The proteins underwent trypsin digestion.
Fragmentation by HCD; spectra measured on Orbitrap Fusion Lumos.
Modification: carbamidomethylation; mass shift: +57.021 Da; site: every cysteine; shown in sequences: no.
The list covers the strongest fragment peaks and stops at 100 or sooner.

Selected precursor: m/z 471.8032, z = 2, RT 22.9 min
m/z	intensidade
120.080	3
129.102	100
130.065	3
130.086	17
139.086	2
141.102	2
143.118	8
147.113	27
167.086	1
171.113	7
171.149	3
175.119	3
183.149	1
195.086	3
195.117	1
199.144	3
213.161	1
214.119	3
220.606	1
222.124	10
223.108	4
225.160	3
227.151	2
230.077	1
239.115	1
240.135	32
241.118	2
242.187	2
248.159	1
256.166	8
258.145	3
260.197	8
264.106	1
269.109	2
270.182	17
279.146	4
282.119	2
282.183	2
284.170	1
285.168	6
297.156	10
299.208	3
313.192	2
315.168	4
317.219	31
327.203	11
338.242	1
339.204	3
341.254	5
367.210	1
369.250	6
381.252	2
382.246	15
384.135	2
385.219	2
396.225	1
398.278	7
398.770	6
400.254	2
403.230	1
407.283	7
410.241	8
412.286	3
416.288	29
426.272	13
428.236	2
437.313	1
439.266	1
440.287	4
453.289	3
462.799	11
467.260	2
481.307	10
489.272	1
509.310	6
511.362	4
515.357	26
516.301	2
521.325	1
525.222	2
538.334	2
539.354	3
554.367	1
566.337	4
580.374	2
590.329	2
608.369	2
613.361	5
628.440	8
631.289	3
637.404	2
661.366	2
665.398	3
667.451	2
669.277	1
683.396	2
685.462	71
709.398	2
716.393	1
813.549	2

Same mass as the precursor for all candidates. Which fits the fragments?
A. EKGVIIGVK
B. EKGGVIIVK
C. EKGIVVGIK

Answer: C
b and y ions matched: 8 for A, 7 for B and 10 for C.

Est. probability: 0.99
Marked peaks:
m/z 147.11: y1+
m/z 260.20: y2+
m/z 317.22: y3+
m/z 416.29: y4+
m/z 515.36: y5+
m/z 628.44: y6+
m/z 685.46: y7+
m/z 407.28: y8++
m/z 258.15: b2+
m/z 315.17: b3+
m/z 129.10: y1-H2O+
m/z 130.09: y1-NH3+
m/z 242.19: y2-H2O+
m/z 299.21: y3-H2O+
m/z 398.28: y4-H2O+
m/z 398.77: y8-NH3++
m/z 240.14: b2-H2O+
m/z 241.12: b2-NH3+
m/z 297.16: b3-H2O+
m/z 410.24: b4-H2O+
m/z 509.31: b5-H2O+
m/z 665.40: b7-H2O+
m/z 462.80: precursor-H2O++
m/z 143.12: int GI-CO
m/z 171.11: int GI
m/z 171.15: int VV-CO
m/z 199.14: int VV
m/z 213.16: int IV
m/z 256.17: int VVG
m/z 270.18: int GIV
m/z 369.25: int GIVV